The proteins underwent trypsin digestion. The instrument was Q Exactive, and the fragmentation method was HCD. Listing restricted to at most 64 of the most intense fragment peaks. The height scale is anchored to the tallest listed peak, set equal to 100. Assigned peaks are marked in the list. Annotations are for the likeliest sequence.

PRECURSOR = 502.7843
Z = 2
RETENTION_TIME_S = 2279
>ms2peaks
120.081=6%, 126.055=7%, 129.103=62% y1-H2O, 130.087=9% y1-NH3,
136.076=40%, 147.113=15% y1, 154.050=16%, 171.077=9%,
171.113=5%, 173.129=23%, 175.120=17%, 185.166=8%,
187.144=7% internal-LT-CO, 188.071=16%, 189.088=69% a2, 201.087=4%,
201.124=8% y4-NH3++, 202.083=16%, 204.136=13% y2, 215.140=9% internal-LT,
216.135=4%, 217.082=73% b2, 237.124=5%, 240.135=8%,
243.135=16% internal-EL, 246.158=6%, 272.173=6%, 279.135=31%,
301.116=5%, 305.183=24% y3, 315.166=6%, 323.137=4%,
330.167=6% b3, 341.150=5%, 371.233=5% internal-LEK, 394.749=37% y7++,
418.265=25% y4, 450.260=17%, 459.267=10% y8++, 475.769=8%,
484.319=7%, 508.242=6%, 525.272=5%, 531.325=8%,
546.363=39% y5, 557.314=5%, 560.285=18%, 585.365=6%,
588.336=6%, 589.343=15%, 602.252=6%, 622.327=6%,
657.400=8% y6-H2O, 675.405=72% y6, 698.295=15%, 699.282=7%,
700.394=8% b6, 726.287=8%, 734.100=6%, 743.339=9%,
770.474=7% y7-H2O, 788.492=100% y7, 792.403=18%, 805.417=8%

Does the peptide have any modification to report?
The answer is no.

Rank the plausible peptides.
SELEKLTGK, very strong, 99%

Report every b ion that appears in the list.
b2, b3 and b6.

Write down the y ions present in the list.
y1, y2, y3, y4, y5, y6, y7 and y8.

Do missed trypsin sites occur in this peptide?
The enzyme failed to cut after K5, giving a count of 1.

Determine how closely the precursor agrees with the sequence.
The calculated value is m/z 502.7848, and the resulting error is -0.9 ppm.